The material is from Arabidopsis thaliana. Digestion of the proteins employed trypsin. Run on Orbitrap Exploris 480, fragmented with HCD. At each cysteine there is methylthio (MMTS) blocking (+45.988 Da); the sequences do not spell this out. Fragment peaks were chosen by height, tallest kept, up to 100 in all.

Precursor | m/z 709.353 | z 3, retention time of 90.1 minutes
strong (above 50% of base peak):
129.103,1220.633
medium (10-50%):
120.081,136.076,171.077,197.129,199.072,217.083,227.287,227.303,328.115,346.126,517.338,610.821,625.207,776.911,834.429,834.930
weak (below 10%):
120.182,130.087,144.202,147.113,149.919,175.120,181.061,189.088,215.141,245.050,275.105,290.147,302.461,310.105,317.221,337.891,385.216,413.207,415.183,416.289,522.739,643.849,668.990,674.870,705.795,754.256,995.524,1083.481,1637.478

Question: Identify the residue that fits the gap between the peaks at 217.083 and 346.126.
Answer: They sit 129.043 apart, and that matches glutamate (E) (residue mass 129.043).

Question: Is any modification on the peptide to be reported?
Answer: No reportable modification.

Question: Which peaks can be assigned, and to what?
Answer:
120.081: imm F
129.103: y1-H2O+
130.087: y1-NH3+
136.076: imm Y
147.113: y1+
189.088: a2+
199.072: b2-H2O+
217.083: b2+
317.221: y3+
328.115: b3-H2O+
346.126: b3+
415.183: internal-EIDG
416.289: y4+
517.338: y5+
610.821: y10++
674.870: y11++
776.911: y13++
834.429: y14++
834.930: y14++ isotope
995.524: y8+
1220.633: y10+

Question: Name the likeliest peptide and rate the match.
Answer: ESEIDGFKPQEYWTVGIK, probability 0.99

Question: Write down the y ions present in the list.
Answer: y1, y3, y4, y5, y8, y10, y11, y13 and y14.

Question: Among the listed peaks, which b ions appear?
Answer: b2 and b3.

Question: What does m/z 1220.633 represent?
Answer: At m/z 1220.633: y10+, corresponding to the last 10 residues (PQEYWTVGIK), charge 1+.